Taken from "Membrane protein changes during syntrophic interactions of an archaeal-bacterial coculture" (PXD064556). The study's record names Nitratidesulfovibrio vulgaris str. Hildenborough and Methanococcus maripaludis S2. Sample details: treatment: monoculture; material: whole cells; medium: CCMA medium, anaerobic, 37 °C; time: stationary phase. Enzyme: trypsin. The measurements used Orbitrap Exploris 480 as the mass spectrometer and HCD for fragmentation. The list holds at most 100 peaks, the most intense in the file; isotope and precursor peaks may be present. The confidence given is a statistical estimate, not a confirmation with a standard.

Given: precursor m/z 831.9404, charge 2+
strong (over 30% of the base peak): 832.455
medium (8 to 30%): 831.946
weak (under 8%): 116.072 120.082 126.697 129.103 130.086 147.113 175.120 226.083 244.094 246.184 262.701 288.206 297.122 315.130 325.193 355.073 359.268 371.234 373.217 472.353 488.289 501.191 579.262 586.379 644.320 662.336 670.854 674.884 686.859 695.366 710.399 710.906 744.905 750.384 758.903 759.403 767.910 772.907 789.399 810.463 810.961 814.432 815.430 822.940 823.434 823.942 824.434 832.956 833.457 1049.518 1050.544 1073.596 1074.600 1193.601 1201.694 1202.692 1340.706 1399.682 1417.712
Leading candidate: ENAFKDENKDLLVK
How sure: secure, 99%
Also possible: none
Chemical formula: C73H119N19O25 | Calculated monoisotopic mass: 1661.8625 Da | Matched intensity: 27% | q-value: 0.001 | Taxon: Methanococcus maripaludis | Neutral mass: 1661.866 Da | Order not fixed by the main ion series: E1-N2, D6-D10
Assignments:
immonium F: 120.082
y1-H2O: 129.103
y1-NH3: 130.086
y1: 147.113
b2-H2O: 226.083
b2: 244.094
y2: 246.184
b3-H2O: 297.122
b3: 315.130
y3: 359.268
y4: 472.353
y11^2: 674.884
y12^2: 710.399
y12^2 isotope: 710.906
b13-NH3^2: 750.384
y13-NH3^2: 758.903
y13-NH3^2 isotope: 759.403
precursor-H2O^2: 822.940
precursor-NH3^2: 823.434
precursor-NH3^2 isotope: 823.942
precursor^2: 831.946
y9: 1073.596
y9 isotope: 1074.600
y10: 1201.694
y10 isotope: 1202.692
b12-H2O: 1399.682
b12: 1417.712